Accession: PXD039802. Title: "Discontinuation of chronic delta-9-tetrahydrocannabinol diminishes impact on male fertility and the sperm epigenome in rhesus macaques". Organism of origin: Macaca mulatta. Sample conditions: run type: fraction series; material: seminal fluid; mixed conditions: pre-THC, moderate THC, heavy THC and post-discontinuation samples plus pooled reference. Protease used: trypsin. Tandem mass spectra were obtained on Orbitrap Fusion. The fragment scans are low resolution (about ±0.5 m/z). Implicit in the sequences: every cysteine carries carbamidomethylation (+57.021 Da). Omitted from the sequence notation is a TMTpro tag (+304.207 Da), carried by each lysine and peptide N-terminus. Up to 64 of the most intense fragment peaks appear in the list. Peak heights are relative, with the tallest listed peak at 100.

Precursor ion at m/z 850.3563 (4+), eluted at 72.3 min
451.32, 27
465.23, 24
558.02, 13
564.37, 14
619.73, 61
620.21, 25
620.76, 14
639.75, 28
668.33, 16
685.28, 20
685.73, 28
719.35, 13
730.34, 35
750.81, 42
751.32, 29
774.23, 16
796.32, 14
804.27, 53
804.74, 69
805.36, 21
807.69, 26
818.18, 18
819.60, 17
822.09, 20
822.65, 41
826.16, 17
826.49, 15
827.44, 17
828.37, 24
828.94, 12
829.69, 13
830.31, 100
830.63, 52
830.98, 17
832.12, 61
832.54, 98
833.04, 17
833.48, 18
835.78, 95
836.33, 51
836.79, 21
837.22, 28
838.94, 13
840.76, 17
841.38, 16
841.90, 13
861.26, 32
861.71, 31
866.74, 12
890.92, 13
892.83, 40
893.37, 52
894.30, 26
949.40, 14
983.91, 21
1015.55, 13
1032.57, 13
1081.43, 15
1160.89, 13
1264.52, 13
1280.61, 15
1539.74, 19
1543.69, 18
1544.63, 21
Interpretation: CPPAYGQCMMLNPPNYCEM(+15.99)DGQCER
Conf.: fairly confident, 90%
Modified residues: oxidation on M19; Formula: C132[13C]7H213N37[15N]2O46S7; Calculated monoisotopic mass: 3397.3747 Da; Precursor error: +6.3 ppm; Explained intensity: 14%; Cleavages seen: 6 of 24; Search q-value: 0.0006; Protein: WAP four-disulfide core domain protein 5 (SLPI, A0A5F7ZQ54); Residues: 89-113; Species: Macaca mulatta; Observed mass: 3397.396 Da; Order not fixed by the main ion series: P2-A4, Y5-Q7, C8-M9, L11-N12, P13-R25
Peak labels: 836.33 y13++, 1015.55 y16++ +MLN, 1160.89 y18++ +CM, 465.23 b1 +C, 730.34 b4 +PPA, 750.81 b10++, 827.44 y13-H2O++, 893.37 b5 or y14++